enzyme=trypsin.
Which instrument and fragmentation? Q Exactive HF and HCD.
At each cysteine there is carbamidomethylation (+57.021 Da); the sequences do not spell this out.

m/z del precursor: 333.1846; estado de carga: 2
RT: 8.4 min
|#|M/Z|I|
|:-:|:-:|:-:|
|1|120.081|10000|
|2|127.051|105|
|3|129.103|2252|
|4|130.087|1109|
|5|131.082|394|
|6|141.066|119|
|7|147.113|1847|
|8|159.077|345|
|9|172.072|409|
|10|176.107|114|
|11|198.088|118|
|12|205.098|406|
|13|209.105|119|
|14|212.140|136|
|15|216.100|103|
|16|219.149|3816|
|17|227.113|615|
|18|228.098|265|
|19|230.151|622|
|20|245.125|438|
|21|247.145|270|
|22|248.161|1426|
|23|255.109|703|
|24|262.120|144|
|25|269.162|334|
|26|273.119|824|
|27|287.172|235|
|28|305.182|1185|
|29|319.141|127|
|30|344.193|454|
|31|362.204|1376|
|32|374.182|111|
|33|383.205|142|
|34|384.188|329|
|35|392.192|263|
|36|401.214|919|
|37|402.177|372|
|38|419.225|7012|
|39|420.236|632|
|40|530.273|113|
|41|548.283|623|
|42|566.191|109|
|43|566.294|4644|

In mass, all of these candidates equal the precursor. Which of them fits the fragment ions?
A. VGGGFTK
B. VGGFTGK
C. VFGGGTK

Answer: C

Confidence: confident
Annotated peaks: 147.113 = y1, 248.161 = y2, 305.182 = y3, 362.204 = y4, 419.225 = y5, 566.294 = y6, 247.145 = b2, 129.103 = y1-H2O, 130.087 = y1-NH3, 230.151 = y2-H2O, 287.172 = y3-H2O, 344.193 = y4-H2O, 401.214 = y5-H2O, 548.283 = y6-H2O, 219.149 = a2, 131.082 = int(GT-CO), 141.066 = int(GT-H2O), 159.077 = int(GT), 172.072 = int(GGG), 198.088 = int(GGT-H2O), 205.098 = int(FG), 216.100 = int(GGT), 262.120 = int(FGG), 273.119 = int(GGGT), 319.141 = int(FGGG), 120.081 = Imm-F